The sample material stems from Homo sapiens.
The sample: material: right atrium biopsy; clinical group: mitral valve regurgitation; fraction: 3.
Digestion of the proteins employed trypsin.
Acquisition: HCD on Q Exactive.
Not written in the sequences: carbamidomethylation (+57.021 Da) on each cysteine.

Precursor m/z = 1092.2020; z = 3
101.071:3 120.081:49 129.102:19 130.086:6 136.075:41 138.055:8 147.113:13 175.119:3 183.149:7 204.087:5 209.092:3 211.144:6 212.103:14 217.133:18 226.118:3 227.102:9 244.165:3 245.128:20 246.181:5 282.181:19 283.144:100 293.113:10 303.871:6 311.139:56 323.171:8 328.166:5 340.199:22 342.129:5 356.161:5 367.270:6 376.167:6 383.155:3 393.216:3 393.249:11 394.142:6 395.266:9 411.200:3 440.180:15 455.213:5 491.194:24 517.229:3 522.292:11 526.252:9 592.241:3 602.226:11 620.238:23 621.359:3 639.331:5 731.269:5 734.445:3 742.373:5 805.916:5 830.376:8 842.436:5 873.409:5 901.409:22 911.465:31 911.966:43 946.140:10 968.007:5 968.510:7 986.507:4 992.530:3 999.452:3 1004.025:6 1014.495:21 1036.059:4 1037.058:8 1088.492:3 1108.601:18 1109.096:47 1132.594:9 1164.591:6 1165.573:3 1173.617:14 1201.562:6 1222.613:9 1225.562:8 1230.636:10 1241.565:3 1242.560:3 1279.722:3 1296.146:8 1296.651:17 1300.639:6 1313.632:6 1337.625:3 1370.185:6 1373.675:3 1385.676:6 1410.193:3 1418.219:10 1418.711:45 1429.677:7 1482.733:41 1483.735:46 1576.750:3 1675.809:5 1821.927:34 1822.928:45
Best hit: FYEPFMDEPIAIPNKPYTEEELVEFVK
Reliability: 99%
Mods: none | Share of listed intensity explained: 67% | From protein: Calsequestrin-2 (CASQ2, O14958) | Location: 216-242 | Measured neutral mass: 3273.584 Da | Residues whose order the peaks leave open: F1-Y2, P4-F5, D7-E8, P9-A11, P13-N14, T18-E19
Fragment matches:
F immonium 120.081
y1-H2O 129.102
y1-NH3 130.086
Y immonium 136.075
y1 147.113
y2 246.181
internal PIA 282.181
a2 283.144
b2 311.139
internal PNK 340.199
internal DEP 342.129
internal PFM 376.167
y3 393.249
internal FMD 394.142
internal PIAI 395.266
b3 440.180
internal DEPI 455.213
internal PFMD 491.194
y4 522.292
internal PFMDE 620.238
y5 621.359
y6 734.445
y13++ 805.916
y15++ 911.465
y15++ 13C 911.966
y16++ 968.007
y16++ 13C 968.510
y8 992.530
y19++ 1108.601
y19++ 13C 1109.096
y20-NH3++ 1164.591
y10 1222.613
y21++ 1230.636
y22++ 1296.146
y22++ 13C 1296.651
y11 1385.676
y24++ 1418.219
y12 1482.733
y12 13C 1483.735
y15 1821.927
y15 13C 1822.928